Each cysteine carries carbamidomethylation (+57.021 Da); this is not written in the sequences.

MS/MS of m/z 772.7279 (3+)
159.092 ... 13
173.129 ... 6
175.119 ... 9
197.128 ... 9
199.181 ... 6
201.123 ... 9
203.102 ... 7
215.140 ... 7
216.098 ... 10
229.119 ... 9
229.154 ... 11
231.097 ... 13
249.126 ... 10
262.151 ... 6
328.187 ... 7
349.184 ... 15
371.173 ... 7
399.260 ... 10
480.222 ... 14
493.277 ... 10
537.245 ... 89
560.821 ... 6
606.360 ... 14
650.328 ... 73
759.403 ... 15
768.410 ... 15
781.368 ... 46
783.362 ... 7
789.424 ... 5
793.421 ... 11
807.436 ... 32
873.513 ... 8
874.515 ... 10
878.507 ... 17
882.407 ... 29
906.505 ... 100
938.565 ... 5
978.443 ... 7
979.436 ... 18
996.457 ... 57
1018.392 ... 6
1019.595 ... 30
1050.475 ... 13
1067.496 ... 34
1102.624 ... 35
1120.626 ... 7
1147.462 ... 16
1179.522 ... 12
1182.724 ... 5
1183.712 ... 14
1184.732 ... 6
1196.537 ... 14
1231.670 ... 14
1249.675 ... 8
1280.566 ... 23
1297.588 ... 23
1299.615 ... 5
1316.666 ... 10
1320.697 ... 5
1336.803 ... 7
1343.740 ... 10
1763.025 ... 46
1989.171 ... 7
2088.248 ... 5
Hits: {"LLEHLSNVLTEANTMLGMSSR": "99%"}
Modified residues: none | Molecular formula: C97H166N28O33S2 | Calculated mass: 2315.1614 Da | Precursor mass error: +0.2 ppm | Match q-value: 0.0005 | Protein's organism: Nematostella vectensis
Peak assignments: internal LS-CO 173.129, y1 175.119, internal LT-H2O 197.128, a2 199.181, internal LS 201.123, internal TE-CO 203.102, internal LT 215.140, internal NT 216.098, internal TE 231.097, y2 262.151, y3 349.184, y4 480.222, b4 493.277, y5 537.245, b10²⁺ 560.821, b5 606.360, y6 650.328, b14-H2O²⁺ 759.403, b14²⁺ 768.410, y7 781.368, b7-H2O 789.424, b7 807.436, a8 878.507, y8 882.407, b8 906.505, y9-H2O 978.443, y9-NH3 979.436, y9 996.457, b9 1019.595, y10-NH3 1050.475, y10 1067.496, b10-H2O 1102.624, b10 1120.626, y11-NH3 1179.522, y11 1196.537, b11-H2O 1231.670, b11 1249.675, y12-NH3 1280.566, y12 1297.588

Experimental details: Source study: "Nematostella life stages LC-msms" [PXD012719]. Sample organism: Nematostella vectensis. Enzyme used for proteolysis: trypsin. Measured on Q Exactive. Fragment peaks have been charge-reduced to 1+ wherever their charge could be determined.